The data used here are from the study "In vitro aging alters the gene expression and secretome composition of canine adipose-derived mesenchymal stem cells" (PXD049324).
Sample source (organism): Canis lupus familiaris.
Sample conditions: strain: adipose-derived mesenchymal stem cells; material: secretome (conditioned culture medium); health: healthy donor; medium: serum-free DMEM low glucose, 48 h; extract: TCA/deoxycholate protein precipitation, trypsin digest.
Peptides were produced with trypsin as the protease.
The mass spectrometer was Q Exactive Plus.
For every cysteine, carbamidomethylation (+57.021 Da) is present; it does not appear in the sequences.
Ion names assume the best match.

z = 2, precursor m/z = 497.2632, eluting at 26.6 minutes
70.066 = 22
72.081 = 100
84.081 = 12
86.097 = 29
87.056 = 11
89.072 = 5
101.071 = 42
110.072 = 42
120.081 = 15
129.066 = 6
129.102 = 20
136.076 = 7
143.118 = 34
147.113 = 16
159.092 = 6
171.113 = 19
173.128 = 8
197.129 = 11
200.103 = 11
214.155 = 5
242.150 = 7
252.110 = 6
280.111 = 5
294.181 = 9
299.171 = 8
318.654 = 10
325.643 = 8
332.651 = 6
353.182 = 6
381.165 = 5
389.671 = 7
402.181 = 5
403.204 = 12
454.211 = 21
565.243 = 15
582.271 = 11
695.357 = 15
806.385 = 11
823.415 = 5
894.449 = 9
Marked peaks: 72.081 = V immonium | 101.071 = Q immonium | 143.118 = a(2) | 86.097 = L/I immonium | 454.211 = y(3) | 129.102 = y(1)-H2O | 171.113 = b(2) | 147.113 = y(1) | 120.081 = F immonium | 695.357 = y(5) | 565.243 = y(4)-NH3 | 84.081 = K-NH3 immonium | 582.271 = y(4) | 200.103 = internal AQ | 806.385 = y(6)-NH3 | 294.181 = y(2) | 894.449 = y(7) | 299.171 = b(3) | 242.150 = internal QI | 823.415 = y(6) | 402.181 = internal IQC | 214.155 = internal QI-CO
Best hit: VAQIQCFK
Posterior probability: 99%
Share of listed intensity explained: 70%
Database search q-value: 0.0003
Neutral mass: 992.512 Da
Order taken from the database: none